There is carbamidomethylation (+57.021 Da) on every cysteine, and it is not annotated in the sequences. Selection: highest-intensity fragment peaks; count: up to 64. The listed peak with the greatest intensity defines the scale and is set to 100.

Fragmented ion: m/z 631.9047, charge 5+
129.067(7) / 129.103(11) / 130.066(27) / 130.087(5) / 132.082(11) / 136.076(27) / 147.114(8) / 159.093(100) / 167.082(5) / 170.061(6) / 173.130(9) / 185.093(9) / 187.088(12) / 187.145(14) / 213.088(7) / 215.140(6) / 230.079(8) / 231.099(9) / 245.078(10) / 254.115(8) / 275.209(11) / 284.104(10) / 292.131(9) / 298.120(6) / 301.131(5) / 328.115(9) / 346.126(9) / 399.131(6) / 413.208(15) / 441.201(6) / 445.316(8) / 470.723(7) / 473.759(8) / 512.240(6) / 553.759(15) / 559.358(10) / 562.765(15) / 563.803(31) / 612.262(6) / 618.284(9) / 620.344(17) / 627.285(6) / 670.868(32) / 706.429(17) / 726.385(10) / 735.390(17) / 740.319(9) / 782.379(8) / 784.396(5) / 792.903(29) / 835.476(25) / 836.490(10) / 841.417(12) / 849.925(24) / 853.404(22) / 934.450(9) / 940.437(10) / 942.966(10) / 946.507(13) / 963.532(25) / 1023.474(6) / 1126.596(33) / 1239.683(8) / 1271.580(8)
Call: AGMTNHQLSTTEWNDETLYQEFNGLKK, 0.99
Modifications: none
Molecular formula: C137H207N37O47S
Calculated mass: 3154.4666 Da
Protein: Chitotriosidase-1 (CHIT1, Q13231)
Neutral mass: 3154.487 Da
Order not shown by the fragments: A1-G2, M3-H6, T10-E12, G24-L25
Fragment assignments:
mz,ion
159.093,imm(W)
1126.596,y9
670.868,y11^2+
563.803,y9^2+
792.903,y13^2+
136.076,imm(Y)
963.532,y8
835.476,y7
849.925,y14^2+
853.404,b8
706.429,y6
620.344,y10^2+
735.390,y12^2+
562.765,b11-H2O^2+
187.145,internal TL-CO
946.507,y8-NH3
841.417,y14-NH3^2+
129.103,y1-H2O
275.209,y2
245.078,internal DE
559.358,y5
940.437,b9
942.966,y15^2+
726.385,y12-H2O^2+
346.126,internal DET
231.099,internal TE
740.319,b7
292.131,internal YQ
934.450,y15-NH3^2+
328.115,internal DET-H2O
230.079,internal ND
147.114,y1
473.759,y8-NH3^2+
445.316,y4
1239.683,y10
1271.580,b12
213.088,internal TE-H2O
470.723,b9^2+
129.067,b2
612.262,b6
1023.474,b10-H2O
215.140,internal TL
627.285,b12-H2O^2+
512.240,b10-H2O^2+
298.120,b6-NH3^2+
130.087,y1-NH3
784.396,y13-NH3^2+
301.131,internal WN

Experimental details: organism=Homo sapiens. Fragmentation used: HCD.